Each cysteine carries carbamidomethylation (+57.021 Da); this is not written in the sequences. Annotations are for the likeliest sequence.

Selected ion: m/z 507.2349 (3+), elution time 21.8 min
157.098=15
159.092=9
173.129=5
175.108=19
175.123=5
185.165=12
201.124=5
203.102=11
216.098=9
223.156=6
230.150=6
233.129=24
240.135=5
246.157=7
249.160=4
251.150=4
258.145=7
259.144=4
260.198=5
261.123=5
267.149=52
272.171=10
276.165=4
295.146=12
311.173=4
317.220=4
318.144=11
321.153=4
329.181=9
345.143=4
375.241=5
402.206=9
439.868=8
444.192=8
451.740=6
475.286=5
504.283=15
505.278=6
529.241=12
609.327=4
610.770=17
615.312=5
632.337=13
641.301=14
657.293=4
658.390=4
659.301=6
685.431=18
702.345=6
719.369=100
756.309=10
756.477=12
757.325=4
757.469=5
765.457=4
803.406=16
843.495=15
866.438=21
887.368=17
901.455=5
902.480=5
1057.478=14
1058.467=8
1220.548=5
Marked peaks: 246.157 = y2 | 641.301 = y5 | 321.153 = y5^2 | 887.368 = y7 | 444.192 = y7^2 | 1057.478 = y9 | 529.241 = y9^2 | 1220.548 = y10 | 610.770 = y10^2 | 659.301 = y11^2 | 439.868 = y11^3 | 203.102 = b2 | 615.312 = b6-H2O | 175.108 = a2 | 318.144 = internal PYG
Proposed sequence: TTPYGIMDHEEAR (very high)
Precursor error: +3.7 ppm; Share of listed intensity explained: 23%

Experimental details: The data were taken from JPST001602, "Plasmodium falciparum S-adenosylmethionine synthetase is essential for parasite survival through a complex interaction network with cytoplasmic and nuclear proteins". Digest: trypsin. Note that fragmentation was by HCD.